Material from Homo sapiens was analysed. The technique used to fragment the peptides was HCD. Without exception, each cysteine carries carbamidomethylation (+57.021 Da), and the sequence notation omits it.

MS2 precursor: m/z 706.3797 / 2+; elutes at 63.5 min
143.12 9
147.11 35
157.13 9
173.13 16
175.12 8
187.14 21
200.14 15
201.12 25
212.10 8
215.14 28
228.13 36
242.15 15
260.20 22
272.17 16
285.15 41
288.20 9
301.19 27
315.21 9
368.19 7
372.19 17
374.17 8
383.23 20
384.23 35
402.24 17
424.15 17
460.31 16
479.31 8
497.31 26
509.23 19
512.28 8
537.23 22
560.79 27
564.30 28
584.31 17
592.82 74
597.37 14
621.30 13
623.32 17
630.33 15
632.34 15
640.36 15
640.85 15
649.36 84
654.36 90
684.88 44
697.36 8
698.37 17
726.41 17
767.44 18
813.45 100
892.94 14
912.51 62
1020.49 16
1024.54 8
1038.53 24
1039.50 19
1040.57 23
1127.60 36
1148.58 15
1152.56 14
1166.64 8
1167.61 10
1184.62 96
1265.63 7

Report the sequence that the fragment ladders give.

Since the precursor at m/z 706.3797 has charge 2+, its neutral mass is 1410.745 Da.

The y ions, taken from the C-terminus, build up from water plus a proton (19.018):
y1 147.11: +128.09 = K
y2 260.20: +113.09 = L/I
y4 460.31: +200.11 = possibly L/I + S, or T + V
y5 597.37: +137.06 = H
y6 726.41: +129.04 = E
y7 813.45: +87.04 = S
y8 912.51: +99.06 = V
y9 1040.57: +128.06 = Q
y10 1127.60: +87.03 = S
y11 1184.62: +57.02 = G
Last y -> MH+ (whole peptide): 227.13 = possibly A + R, or L/I + N, or Q + V

b ions: N-terminus first, starting mass one proton (1.007):
b2 228.13: +227.12 = possibly A + R, or L/I + N, or Q + V
b3 285.15: +57.02 = G
b4 372.19: +87.04 = S
b 1152.56: +780.37 = a gap, left open
b 1265.63: +113.07 = L/I
From: last b ion; to: whole peptide (MH+ - H2O); difference: 128.11 = K

That gives {227.12}GSQVSEH{200.11}LK; these steps do not settle the rest. Each L may be isoleucine.

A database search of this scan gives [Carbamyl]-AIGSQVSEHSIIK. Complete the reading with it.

[Carbamyl]-AI weighs 227.127, for the gap of 227.12.
SI weighs 200.116, for the gap of 200.11.
Peptide mass: 1410.747 Da (calculated).

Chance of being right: 0.99
Peak labels: 147.11 y1; 260.20 y2; 460.31 y4; 597.37 y5; 726.41 y6; 813.45 y7; 912.51 y8; 1040.57 y9; 1127.60 y10; 564.30 y10++; 1184.62 y11; 592.82 y11++; 649.36 y12++; 228.13 b2; 285.15 b3; 372.19 b4; 1152.56 b11; 1265.63 b12; 512.28 y9-NH3++; 640.36 y12-H2O++; 640.85 y12-NH3++; 200.14 a2; 173.13 int SI-CO; 201.12 int SI